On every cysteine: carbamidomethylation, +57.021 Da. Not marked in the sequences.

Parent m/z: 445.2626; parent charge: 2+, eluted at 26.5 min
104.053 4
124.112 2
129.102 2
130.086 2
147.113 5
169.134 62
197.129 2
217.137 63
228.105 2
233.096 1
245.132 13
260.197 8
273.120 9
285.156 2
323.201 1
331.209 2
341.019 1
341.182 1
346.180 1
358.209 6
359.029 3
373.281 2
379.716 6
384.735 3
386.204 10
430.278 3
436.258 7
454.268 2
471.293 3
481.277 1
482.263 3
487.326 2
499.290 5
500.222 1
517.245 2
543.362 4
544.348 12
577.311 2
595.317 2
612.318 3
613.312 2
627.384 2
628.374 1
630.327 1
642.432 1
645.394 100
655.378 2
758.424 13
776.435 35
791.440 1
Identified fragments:
* 104.053 = Imm-M
* 129.102 = y1-H2O
* 130.086 = y1-NH3
* 147.113 = y1
* 217.137 = a2
* 233.096 = internal MT
* 245.132 = b2
* 260.197 = y2
* 273.120 = internal TGN
* 285.156 = internal GNI
* 323.201 = y6^2
* 346.180 = b3
* 373.281 = y3
* 379.716 = y7-H2O^2
* 386.204 = internal TGNI
* 436.258 = parent-H2O^2
* 487.326 = y4
* 500.222 = b5-NH3
* 517.245 = b5
* 544.348 = y5
* 612.318 = b6-H2O
* 627.384 = y6-H2O
* 630.327 = b6
* 645.394 = y6
* 758.424 = y7-H2O
* 776.435 = y7
Proposed sequence: LMTGNILK - 0.99
Modifications: none | Theoretical neutral mass: 888.5103 Da | From protein: N,N-dimethylformamidase beta subunit-like C-terminal domain-containing protein (FEAC_25180, A0A0D8FRJ6) | Position in protein: 513-520 | Organism: Ferrimicrobium acidiphilum | Order not shown by the fragments: none
Likely interfering peptide: VHGVTTPVIVGVR (3+, m/z 445.27): y3 331.209, y4 430.278, y5 543.362, b6 595.317, y6 642.432, b8 791.440

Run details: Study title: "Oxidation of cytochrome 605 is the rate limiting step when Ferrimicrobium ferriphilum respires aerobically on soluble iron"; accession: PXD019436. Sample organism: Ferrimicrobium acidiphilum DSM 19497. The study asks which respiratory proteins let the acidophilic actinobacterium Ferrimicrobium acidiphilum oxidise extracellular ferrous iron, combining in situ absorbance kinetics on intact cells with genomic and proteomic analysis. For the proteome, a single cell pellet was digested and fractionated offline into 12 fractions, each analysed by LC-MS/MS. Sample conditions: strain: DSM 19497; material: cells. Peptides were generated by digestion with trypsin. Fragment spectra were generated by HCD and measured on Orbitrap Fusion.